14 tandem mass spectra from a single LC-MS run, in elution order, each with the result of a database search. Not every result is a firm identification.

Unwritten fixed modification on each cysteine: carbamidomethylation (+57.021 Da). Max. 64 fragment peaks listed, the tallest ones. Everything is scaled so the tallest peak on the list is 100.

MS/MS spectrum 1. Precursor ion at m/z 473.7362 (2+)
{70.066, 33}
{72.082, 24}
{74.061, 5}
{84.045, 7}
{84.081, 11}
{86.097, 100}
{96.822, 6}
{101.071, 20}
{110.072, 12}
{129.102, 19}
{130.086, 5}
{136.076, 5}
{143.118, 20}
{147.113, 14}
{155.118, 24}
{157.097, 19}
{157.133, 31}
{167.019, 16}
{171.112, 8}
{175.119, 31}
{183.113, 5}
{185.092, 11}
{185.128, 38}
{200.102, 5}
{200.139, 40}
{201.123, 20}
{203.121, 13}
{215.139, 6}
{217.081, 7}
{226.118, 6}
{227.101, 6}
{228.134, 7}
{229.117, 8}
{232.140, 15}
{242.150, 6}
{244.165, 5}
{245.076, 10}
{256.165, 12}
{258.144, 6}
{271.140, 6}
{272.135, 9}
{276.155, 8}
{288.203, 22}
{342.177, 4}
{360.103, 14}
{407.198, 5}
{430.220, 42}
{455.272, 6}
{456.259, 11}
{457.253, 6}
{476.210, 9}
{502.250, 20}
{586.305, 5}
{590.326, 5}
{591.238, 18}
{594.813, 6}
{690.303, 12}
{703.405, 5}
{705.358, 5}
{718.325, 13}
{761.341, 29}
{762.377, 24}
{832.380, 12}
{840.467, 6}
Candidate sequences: {"SPGGAAVMEK": 0.99}
Matched intensity: 26%
Measured neutral mass: 945.458 Da
Fragment matches:
147.113,y1
276.155,y2
407.198,y3
705.358,y7
762.377,y8
430.220,y9^2+
185.092,b2
129.102,y1-18
130.086,y1-17
258.144,y2-18
157.097,a2
200.102,internal GAA
242.150,internal AAV
70.066,imm. P
72.082,imm. V
84.045,imm. E-18
84.081,imm. K-17

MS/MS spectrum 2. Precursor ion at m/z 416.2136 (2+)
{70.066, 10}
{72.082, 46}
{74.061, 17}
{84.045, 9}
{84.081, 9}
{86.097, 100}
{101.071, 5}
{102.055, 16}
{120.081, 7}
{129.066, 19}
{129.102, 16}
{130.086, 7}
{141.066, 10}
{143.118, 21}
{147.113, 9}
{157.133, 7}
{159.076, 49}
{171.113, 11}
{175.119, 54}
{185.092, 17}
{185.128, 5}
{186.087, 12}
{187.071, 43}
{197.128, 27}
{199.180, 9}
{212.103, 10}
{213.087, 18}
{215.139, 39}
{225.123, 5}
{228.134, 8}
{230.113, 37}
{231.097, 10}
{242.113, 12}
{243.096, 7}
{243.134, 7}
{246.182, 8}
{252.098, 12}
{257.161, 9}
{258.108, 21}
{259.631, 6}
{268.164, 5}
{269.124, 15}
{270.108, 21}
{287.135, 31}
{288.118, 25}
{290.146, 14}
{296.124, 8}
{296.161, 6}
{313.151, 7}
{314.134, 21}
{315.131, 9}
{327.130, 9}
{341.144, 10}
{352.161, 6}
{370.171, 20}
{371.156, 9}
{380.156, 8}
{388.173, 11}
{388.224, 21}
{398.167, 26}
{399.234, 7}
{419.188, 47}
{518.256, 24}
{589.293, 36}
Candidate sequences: {"ELAVEDR": 0.99}
Matched intensity: 36%
Measured neutral mass: 830.413 Da
Fragment matches:
175.119,y1
290.146,y2
419.188,y3
518.256,y4
259.631,y4^2+
589.293,y5
243.134,b2
225.123,b2-18
296.161,b3-18
102.055,a1
215.139,a2
72.082,imm. V
84.045,imm. E-18
86.097,imm. L/I

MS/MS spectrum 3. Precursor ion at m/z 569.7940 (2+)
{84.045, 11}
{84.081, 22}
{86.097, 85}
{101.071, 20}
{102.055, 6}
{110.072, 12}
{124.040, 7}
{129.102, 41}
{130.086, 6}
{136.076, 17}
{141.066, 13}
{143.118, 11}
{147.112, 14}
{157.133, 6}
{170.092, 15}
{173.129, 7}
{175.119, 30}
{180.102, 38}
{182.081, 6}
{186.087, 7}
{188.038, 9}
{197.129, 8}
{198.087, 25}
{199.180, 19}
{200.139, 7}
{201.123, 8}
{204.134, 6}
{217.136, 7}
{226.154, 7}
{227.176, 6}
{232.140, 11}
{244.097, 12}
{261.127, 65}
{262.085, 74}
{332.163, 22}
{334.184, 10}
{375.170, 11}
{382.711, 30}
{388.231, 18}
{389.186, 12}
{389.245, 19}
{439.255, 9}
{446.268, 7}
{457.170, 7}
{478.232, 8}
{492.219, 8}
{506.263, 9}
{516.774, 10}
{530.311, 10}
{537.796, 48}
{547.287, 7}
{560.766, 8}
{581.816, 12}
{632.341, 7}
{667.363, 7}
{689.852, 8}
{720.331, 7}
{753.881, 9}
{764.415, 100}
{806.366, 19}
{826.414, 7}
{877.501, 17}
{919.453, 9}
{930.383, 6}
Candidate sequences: {"NM(+15.99)IMFLTPR": 0.40}
Measured neutral mass: 1137.573 Da
Fragment matches:
175.119,y1
764.415,y6
382.711,y6^2+
877.501,y7
439.255,y7^2+
262.085,b2
375.170,b3
198.087,b2-64
537.796,precursor-64^2+
86.097,imm. L/I

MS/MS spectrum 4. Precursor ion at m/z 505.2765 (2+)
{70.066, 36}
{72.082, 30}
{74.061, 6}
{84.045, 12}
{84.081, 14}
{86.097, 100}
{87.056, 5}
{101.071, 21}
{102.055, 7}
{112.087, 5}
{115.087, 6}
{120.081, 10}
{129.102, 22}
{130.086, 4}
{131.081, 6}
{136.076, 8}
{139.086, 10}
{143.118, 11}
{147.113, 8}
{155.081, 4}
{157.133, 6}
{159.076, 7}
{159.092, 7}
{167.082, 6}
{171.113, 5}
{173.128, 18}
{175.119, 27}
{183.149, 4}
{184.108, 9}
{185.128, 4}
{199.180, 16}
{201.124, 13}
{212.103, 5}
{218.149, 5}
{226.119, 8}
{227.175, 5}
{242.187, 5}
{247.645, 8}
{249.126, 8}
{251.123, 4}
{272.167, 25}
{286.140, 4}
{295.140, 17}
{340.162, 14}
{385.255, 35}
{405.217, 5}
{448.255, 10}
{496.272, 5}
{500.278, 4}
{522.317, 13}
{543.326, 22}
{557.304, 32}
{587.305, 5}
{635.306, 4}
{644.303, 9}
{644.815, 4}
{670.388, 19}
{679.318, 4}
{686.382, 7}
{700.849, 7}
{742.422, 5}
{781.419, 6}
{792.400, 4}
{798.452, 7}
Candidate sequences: {"SLLSDYRR": 0.80}
Measured neutral mass: 1008.538 Da
Fragment matches:
175.119,y1
405.217,y6^2+
201.124,b2
679.318,b6
340.162,y5-17^2+
792.400,y6-17
173.128,a2
496.272,precursor-18^2+
86.097,imm. L/I
112.087,imm. R-17
136.076,imm. Y

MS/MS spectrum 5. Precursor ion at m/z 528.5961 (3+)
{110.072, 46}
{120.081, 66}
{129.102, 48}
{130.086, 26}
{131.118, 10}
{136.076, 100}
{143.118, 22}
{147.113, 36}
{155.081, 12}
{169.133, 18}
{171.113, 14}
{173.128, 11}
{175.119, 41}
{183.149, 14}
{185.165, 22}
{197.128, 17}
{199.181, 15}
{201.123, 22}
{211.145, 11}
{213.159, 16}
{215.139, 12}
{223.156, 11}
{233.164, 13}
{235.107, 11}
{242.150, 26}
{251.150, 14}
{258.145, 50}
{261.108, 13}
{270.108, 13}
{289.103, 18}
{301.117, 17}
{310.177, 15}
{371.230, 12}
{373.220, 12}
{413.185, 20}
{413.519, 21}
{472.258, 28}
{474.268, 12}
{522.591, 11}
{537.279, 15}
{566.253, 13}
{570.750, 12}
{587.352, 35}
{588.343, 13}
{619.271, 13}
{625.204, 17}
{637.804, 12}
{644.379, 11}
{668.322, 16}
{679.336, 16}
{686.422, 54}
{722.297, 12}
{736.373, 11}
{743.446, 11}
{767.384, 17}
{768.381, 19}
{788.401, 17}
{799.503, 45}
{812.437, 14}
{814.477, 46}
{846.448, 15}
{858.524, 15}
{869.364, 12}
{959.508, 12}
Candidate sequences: {"HLEGELHSLEEYK": 0.99}
Matched intensity: 27%
Measured neutral mass: 1582.766 Da
Fragment matches:
147.113,y1
310.177,y2
768.381,y6
251.150,b2
566.253,b5
679.336,b6
637.804,b11^2+
129.102,y1-18
130.086,y1-17
223.156,a2
522.591,precursor-18^3+
110.072,imm. H
136.076,imm. Y

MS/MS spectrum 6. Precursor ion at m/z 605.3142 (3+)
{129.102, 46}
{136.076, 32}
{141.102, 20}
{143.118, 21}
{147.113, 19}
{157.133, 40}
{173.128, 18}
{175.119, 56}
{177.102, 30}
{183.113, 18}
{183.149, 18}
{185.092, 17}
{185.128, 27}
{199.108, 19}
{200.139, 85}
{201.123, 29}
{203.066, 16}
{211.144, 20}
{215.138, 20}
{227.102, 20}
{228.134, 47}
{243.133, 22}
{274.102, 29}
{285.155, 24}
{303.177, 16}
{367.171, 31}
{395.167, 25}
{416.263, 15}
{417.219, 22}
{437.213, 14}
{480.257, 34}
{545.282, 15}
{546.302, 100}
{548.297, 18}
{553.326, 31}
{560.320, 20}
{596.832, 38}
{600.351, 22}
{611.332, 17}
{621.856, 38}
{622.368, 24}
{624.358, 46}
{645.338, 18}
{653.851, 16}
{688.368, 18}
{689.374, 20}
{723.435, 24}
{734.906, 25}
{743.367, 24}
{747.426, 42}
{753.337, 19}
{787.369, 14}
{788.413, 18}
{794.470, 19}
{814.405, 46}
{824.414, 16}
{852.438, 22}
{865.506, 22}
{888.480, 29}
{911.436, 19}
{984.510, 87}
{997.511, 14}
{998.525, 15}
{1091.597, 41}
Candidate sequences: {"LEVINM(+15.99)TPLNQQGQGR": 0.90}
Matched intensity: 9%
Measured neutral mass: 1812.921 Da
Fragment matches:
175.119,y1
417.219,y4
545.282,y5
787.369,y7
997.511,y9
243.133,b2
215.138,a2

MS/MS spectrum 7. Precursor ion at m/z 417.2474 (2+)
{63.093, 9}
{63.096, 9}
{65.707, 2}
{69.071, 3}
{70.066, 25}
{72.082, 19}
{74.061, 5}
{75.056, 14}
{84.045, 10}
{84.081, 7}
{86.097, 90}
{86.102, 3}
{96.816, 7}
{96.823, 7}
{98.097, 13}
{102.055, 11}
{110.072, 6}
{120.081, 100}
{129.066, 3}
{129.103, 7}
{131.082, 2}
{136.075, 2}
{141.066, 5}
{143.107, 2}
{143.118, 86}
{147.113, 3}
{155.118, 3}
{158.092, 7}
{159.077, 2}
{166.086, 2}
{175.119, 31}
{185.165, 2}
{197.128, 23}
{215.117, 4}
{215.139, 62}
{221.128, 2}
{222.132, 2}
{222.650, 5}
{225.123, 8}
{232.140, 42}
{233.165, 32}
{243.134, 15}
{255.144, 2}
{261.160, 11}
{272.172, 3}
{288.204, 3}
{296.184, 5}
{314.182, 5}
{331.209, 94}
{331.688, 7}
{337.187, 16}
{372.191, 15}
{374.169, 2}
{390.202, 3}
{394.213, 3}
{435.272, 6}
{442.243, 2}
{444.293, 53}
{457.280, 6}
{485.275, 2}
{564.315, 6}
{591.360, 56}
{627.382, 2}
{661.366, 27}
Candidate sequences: {"EIFIGVR": 0.85}
Matched intensity: 62%
Measured neutral mass: 832.480 Da
Fragment matches:
175.119,y1
331.209,y3
444.293,y4
222.650,y4^2+
591.360,y5
296.184,y5^2+
243.134,b2
390.202,b3
158.092,y1-17
314.182,y3-17
225.123,b2-18
372.191,b3-18
485.275,b4-18
102.055,a1
215.139,a2
233.165,internal IF-28
261.160,internal IF
72.082,imm. V
84.045,imm. E-18
86.097,imm. L/I
120.081,imm. F

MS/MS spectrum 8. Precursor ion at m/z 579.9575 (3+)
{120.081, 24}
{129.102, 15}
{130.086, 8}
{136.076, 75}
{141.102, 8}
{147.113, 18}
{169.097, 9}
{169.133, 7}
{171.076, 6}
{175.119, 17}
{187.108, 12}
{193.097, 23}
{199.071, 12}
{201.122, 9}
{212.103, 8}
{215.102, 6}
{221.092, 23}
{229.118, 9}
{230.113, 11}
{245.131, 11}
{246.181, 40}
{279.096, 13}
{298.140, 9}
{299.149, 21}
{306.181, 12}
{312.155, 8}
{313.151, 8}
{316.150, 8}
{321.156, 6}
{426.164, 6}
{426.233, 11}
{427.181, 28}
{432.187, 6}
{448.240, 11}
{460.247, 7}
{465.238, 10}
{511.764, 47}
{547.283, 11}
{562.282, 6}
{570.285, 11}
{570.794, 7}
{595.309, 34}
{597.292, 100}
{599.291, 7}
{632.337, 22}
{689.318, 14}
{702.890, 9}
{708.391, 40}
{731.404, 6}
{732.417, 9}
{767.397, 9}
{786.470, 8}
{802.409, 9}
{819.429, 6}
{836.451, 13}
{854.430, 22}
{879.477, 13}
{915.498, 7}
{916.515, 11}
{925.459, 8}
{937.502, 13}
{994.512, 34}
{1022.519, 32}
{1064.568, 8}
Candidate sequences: {"ESIDVTAPASGIPMGHR": 0.90}
Matched intensity: 34%
Measured neutral mass: 1736.851 Da
Fragment matches:
175.119,y1
597.292,y5
299.149,y5^2+
767.397,y7
854.430,y8
925.459,y9
1022.519,y10
511.764,y10^2+
547.283,y11^2+
199.071,b2-18
312.155,b3-18
427.181,b4-18
298.140,internal SID-18
313.151,internal PASG
316.150,internal SID
426.233,internal PASGI

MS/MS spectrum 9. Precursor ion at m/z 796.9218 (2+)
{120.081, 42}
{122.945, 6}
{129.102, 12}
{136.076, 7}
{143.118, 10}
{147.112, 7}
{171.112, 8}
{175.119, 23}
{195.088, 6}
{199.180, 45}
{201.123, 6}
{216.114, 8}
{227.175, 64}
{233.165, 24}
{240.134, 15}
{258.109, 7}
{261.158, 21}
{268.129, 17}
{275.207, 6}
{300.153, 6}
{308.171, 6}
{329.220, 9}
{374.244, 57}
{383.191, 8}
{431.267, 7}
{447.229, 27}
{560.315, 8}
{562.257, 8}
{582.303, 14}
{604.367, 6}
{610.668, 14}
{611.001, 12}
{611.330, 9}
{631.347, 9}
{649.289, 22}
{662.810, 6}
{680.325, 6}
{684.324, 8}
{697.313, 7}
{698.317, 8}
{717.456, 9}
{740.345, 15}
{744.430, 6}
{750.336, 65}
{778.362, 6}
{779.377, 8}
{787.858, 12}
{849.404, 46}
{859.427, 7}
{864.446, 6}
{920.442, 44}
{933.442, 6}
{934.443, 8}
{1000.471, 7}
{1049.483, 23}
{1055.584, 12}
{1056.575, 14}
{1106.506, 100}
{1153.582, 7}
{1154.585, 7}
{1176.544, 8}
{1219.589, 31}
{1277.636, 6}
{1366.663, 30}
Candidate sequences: {"IIFLGEAVTSDSANR": 0.90}
Matched intensity: 67%
Measured neutral mass: 1591.829 Da
Fragment matches:
175.119,y1
447.229,y4
562.257,y5
649.289,y6
750.336,y7
849.404,y8
920.442,y9
1049.483,y10
1106.506,y11
1219.589,y12
1366.663,y13
227.175,b2
374.244,b3
744.430,b7
199.180,a2
143.118,internal LG-28
171.112,internal LG
201.123,internal VT
233.165,internal IF-28
258.109,internal GEA
261.158,internal IF
300.153,internal LGE
431.267,internal IFLG
120.081,imm. F

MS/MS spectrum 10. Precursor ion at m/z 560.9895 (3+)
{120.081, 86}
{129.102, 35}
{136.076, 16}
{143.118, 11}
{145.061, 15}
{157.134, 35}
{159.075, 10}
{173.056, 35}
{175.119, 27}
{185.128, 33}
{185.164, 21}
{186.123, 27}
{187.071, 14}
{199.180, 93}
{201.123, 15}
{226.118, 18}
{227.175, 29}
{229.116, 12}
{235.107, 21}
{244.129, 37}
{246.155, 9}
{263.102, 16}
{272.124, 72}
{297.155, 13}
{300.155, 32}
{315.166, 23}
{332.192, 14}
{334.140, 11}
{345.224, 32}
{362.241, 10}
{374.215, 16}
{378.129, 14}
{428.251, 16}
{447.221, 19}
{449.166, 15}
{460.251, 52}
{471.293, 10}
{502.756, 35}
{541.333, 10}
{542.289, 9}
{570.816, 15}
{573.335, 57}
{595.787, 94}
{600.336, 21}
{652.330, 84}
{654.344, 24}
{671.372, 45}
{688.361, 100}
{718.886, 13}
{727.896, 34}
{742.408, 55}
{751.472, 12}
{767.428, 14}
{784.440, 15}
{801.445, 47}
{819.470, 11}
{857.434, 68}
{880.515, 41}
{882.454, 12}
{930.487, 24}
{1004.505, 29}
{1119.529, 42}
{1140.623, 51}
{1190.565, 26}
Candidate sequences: {"LLGKEPLEIDLDVAR": 0.99}
Matched intensity: 36%
Measured neutral mass: 1679.947 Da
Fragment matches:
175.119,y1
246.155,y2
345.224,y3
460.251,y4
573.335,y5
688.361,y6
801.445,y7
930.487,y8
1140.623,y10
570.816,y10^2+
727.896,y13^2+
784.440,y14^2+
227.175,b2
541.333,b5
751.472,b7
880.515,b8
718.886,y13-18^2+
199.180,a2
297.155,internal GKE-18
315.166,internal GKE
428.251,internal LGKE

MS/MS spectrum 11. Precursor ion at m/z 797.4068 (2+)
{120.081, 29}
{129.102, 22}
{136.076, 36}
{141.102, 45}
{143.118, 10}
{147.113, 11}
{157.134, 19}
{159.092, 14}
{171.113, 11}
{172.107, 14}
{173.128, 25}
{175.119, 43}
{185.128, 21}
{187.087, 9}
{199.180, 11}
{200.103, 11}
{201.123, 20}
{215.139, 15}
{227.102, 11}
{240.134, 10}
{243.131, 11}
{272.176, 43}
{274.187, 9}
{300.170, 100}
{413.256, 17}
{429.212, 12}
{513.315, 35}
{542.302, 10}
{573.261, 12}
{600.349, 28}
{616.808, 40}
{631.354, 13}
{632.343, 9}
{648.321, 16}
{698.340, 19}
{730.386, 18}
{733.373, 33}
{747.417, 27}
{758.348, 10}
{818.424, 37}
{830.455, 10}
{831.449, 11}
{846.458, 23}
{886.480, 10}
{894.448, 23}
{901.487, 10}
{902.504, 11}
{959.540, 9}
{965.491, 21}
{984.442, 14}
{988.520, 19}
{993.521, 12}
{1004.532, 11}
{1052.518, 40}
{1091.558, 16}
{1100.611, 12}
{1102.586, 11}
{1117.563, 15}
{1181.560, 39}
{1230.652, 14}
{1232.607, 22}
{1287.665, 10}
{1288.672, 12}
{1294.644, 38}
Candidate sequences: {"IWLESAM(+15.99)FSPAAVR": 0.99}
Matched intensity: 50%
Measured neutral mass: 1592.799 Da
Fragment matches:
175.119,y1
274.187,y2
513.315,y5
600.349,y6
747.417,y7
894.448,y8
965.491,y9
1052.518,y10
1181.560,y11
1294.644,y12
300.170,b2
413.256,b3
542.302,b4
730.386,y7-17
830.455,y8-64
901.487,y9-64
988.520,y10-64
1117.563,y11-64
1230.652,y12-64
272.176,a2
143.118,internal AV-28
171.113,internal AV
240.134,internal PAA
429.212,internal WLE
120.081,imm. F
159.092,imm. W

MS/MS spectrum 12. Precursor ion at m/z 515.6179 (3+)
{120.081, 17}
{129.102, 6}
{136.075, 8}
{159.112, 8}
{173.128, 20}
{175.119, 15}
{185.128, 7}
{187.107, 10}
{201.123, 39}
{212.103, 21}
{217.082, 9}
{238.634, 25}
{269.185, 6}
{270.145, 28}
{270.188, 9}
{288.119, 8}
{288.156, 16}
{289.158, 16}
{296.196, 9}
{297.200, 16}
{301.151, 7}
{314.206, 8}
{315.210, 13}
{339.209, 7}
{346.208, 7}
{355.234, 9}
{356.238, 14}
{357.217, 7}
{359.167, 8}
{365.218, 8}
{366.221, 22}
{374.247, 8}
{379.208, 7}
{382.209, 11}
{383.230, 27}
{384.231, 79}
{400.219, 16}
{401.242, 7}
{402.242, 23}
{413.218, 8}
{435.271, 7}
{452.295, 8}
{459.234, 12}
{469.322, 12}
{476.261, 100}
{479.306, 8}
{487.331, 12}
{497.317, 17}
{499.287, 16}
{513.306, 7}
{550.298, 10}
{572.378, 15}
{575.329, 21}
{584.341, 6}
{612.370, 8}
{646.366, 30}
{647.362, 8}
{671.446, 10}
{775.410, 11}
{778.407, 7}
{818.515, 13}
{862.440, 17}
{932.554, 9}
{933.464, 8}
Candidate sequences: {"VSAAAVLASEAVPGFR": 0.99}
Matched intensity: 36%
Measured neutral mass: 1543.832 Da
Fragment matches:
175.119,y1
379.208,y3
476.261,y4
238.634,y4^2+
575.329,y5
646.366,y6
775.410,y7
862.440,y8
187.107,b2
400.219,b5
499.287,b6
612.370,b7
459.234,y4-17
382.209,b5-18
159.112,a2
288.119,internal ASE
301.151,internal SAAA
355.234,internal AAVL
120.081,imm. F

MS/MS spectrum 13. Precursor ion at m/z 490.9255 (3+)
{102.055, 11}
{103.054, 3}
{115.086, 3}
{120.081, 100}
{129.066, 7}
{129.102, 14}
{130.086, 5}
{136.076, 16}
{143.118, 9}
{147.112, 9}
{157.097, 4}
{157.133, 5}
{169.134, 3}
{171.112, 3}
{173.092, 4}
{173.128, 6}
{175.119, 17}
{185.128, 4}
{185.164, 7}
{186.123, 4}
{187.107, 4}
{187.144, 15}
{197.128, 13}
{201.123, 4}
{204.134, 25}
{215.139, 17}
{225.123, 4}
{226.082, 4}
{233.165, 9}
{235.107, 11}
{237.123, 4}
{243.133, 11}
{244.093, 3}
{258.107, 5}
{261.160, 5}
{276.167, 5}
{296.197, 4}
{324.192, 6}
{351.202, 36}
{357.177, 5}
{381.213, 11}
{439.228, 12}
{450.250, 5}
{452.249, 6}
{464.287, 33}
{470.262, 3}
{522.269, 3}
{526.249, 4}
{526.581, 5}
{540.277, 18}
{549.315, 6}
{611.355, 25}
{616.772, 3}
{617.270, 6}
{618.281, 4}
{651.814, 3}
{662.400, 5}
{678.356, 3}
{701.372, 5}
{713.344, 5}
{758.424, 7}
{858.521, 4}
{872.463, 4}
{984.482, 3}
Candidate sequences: {"ELVGAENFFLFGK": 0.99}
Matched intensity: 64%
Measured neutral mass: 1469.755 Da
Fragment matches:
147.112,y1
204.134,y2
351.202,y3
464.287,y4
611.355,y5
758.424,y6
872.463,y7
243.133,b2
470.262,b5
713.344,b7
129.102,y1-18
130.086,y1-17
186.123,y2-18
187.107,y2-17
984.482,y8-17
225.123,b2-18
324.192,b3-18
381.213,b4-18
452.249,b5-18
102.055,a1
215.139,a2
129.066,internal GA
157.097,internal VG
226.082,internal EN-18
233.165,internal FL-28
244.093,internal EN
258.107,internal GAE
261.160,internal FL
357.177,internal VGAE
522.269,internal NFFL
120.081,imm. F

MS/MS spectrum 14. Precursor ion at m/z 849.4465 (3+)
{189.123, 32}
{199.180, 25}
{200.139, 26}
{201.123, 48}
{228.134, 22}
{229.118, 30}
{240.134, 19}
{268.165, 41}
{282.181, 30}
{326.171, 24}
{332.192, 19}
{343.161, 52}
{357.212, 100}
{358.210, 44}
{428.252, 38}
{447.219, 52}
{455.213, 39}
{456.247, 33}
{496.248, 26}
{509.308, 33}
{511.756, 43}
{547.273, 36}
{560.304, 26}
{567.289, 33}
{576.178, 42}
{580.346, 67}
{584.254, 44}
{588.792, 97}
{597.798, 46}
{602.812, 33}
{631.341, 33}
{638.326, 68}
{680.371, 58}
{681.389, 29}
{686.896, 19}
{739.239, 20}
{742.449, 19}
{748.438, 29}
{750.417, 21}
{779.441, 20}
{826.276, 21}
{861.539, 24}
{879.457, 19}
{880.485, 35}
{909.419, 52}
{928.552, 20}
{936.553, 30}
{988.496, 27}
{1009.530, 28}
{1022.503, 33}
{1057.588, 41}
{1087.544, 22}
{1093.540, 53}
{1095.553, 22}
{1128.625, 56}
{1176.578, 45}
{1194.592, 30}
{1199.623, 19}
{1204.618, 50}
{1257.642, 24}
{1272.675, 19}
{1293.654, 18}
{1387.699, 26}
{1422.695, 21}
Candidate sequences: {"NAHNFPLDLATVESTPVALQAPAIG": 0.90}
Matched intensity: 49%
Measured neutral mass: 2545.318 Da
Fragment matches:
189.123,y2
357.212,y4
428.252,y5
936.553,y10
584.254,b5
909.419,b8
455.213,b8^2+
1022.503,b9
511.756,b9^2+
1093.540,b10
547.273,b10^2+
1194.592,b11
597.798,b11^2+
1293.654,b12
1422.695,b13
1095.553,b21^2+
1176.578,b11-18
588.792,b11-18^2+
638.326,b12-18^2+
240.134,internal APA
268.165,internal PVA
282.181,internal PAI
326.171,internal PLD
358.210,internal FPL
509.308,internal PVALQ
580.346,internal PVALQA

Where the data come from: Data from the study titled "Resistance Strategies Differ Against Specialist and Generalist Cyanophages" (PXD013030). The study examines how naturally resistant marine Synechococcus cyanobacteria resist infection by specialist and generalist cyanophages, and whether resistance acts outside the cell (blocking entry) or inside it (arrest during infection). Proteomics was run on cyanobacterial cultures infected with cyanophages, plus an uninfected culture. Sample details: organism: Synechococcus; treatment: uninfected. The digest was prepared with trypsin. Which instrument and fragmentation? Q Exactive and HCD.